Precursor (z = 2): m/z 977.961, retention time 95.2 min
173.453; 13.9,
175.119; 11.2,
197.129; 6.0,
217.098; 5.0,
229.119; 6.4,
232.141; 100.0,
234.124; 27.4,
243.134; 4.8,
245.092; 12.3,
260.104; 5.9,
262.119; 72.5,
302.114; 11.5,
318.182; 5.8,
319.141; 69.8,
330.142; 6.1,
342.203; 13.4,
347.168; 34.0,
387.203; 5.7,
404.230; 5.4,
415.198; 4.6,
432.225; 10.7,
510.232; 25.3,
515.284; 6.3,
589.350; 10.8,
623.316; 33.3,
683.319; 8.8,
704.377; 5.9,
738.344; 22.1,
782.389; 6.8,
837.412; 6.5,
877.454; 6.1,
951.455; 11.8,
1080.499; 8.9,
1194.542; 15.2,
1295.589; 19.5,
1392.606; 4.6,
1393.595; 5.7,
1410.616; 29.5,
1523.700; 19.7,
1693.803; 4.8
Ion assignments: y1 +R (175.119); y2 +G (232.141); y3 +N(+0.98) (347.168); y4 +Y (510.232); y5 +I (623.316); y6 +D (738.344); y7 +V (837.412); y8 +N (951.455); y9 +E (1080.499); y10 +N (1194.542); y11 +T (1295.589); y12 +D (1410.616); y13 +L (1523.700); y15 +GL (1693.803); b2 +NF (262.119); b3 +G (319.141); b4 +L (432.225); y3-NH3 (330.142); y12-H2O (1392.606); y12-NH3 (1393.595); b2-NH3 (245.092); b3-NH3 (302.114); b4-NH3 (415.198); a2 (234.124); a4 (404.230); internal-LD (229.119); internal-FGL (318.182); internal-LLD (342.203)
Sequences that fit:
* NFGLLDTNENVDIYN(+0.98)GR - 80%
* NFGILDTNENVDIYN(+0.98)GR - 15%
The I/L forms fit the peaks equally well.
Measured neutral mass: 1953.907 Da

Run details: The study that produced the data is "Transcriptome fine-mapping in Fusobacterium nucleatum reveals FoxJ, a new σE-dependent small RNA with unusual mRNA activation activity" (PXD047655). Species sampled: Fusobacterium nucleatum subsp. nucleatum ATCC 23726. The sample: strain: ATCC 23726; material: cells; genome: NZ_CP028109.1. The sample was digested using trypsin. The measurements used Orbitrap Fusion as the mass spectrometer and HCD for fragmentation.